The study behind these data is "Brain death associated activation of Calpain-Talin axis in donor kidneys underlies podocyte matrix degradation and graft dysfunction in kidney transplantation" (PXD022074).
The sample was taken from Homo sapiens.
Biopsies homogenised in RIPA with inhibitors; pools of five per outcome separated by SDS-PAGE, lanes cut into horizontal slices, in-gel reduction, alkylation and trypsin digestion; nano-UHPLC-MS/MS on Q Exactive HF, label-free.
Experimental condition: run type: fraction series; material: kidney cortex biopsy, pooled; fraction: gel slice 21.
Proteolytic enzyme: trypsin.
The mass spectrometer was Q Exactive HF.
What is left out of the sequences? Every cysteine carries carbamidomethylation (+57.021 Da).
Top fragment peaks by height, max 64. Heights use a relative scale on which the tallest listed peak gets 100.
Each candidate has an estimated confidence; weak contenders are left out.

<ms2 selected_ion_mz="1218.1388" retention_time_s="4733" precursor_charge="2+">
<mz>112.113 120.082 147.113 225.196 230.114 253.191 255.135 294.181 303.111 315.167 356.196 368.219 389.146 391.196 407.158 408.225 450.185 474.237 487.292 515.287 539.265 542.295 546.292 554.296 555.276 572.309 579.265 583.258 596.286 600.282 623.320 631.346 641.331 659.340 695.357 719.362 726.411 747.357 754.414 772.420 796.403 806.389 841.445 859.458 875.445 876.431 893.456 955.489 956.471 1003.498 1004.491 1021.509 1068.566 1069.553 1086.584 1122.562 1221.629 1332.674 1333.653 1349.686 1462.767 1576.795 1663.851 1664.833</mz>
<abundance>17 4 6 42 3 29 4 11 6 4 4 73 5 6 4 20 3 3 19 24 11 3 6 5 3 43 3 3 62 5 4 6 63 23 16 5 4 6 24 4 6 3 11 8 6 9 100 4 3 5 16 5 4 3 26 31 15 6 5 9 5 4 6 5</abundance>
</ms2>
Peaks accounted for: 893.456: y8, 368.219: b3, 641.331: b6-H2O, 596.286: y5, 572.309: b5, 225.196: a2, 1122.562: y10, 253.191: b2, 1086.584: b10, 515.287: b4, 754.414: b7-H2O, 659.340: b6, 408.225: y3, 487.292: a4, 112.113: a1, 695.357: y6, 1004.491: y9-NH3, 1221.629: y11, 294.181: y2, 539.265: y4, 841.445: b8-H2O, 1349.686: y12, 876.431: y8-NH3, 859.458: b8, 1663.851: y15, 391.196: y3-NH3, 1332.674: y12-NH3, 147.113: y1, 875.445: y8-H2O, 796.403: y7, 303.111: int. GMN, 631.346: a6, 600.282: int. PTVGMN, 1003.498: y9-H2O, 1021.509: y9, 1462.767: y13, 554.296: b5-H2O, 772.420: b7, 120.082: F immonium, 1068.566: b10-H2O, 955.489: b9-H2O, 356.196: int. NLQ, 315.167: int. LSN, 407.158: int. DFGS, 1069.553: b10-NH3, 230.114: int. TQ, 579.265: y5-NH3, 956.471: b9-NH3, 450.185: int. GMNF
Call: (+26)-LLDFGSLSNLQVTQPTVGMNFK
How sure: probable
Modifications: an acetaldehyde adduct on the N-terminus
Error: +2.6 ppm
Intensity explained: 93%
Cleavages seen: 20 of 21
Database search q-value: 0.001
Source protein: Small ribosomal subunit protein eS17 (RPS17, P08708)
Measured neutral mass: 2434.263 Da